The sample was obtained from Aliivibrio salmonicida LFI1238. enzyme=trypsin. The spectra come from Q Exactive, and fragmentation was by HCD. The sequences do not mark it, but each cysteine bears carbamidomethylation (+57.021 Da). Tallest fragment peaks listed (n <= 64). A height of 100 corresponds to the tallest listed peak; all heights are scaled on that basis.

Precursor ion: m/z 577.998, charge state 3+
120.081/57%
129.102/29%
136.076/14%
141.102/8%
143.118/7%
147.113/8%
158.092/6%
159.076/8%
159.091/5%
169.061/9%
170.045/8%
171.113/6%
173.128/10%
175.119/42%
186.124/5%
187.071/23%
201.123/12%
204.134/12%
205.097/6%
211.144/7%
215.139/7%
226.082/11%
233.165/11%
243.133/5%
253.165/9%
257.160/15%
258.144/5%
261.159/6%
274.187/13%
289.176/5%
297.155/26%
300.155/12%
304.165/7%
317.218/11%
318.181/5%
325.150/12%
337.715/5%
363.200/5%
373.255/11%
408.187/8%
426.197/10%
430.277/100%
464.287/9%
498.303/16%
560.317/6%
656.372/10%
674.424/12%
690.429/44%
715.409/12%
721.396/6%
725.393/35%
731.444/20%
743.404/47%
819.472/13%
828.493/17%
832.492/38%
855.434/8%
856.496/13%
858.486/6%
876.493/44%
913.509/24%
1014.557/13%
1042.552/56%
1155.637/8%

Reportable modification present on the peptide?
No reportable modification.

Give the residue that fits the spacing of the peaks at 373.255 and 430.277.
Taking the difference yields 57.022, in agreement with glycine (G), residue mass 57.021.

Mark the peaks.
175.119: y1 +R
274.187: y2 +V
373.255: y3 +V
430.277: y4 +G
289.176: y5^2 +F
690.429: y6 +L
819.472: y7 +E
876.493: y8 +G
498.303: b4
656.372: b6 +TG
743.404: b7 +S
856.496: b8 +L
913.509: b9 +G
1042.552: b10 +E
1155.637: b11 +L
158.092: y1-17
257.160: y2-17
560.317: y5-17
858.486: y8-18
253.165: b2-17
725.393: b7-18
363.200: b7-18^2
715.409: a7
828.493: a8
1014.557: a10
143.118: LG-28 internal
159.076: TG internal
169.061: GE-18 internal
171.113: LG internal
173.128: SL-28 internal
187.071: GE internal
201.123: SL internal
205.097: FG internal
215.139: EL-28 internal
233.165: LF-28 internal
243.133: EL internal
258.144: GSL internal
261.159: LF internal
300.155: LGE internal
304.165: FGV internal
318.181: LFG internal
120.081: Imm-F

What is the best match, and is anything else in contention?
1) LRLDTGSLGELFGVVR: firm, 99%

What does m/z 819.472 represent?
The ion at m/z 819.472 is y7, corresponding to the last 7 residues (ELFGVVR), charge 1+.

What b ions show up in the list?
b4, b6, b7, b8, b9, b10 and b11.

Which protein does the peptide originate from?
Biopolymer transport protein TolR (tolR3, B6ESG9), residues 93 to 108.

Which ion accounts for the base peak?
m/z 430.277 is y4: the last 4 residues (GVVR), charge 1+.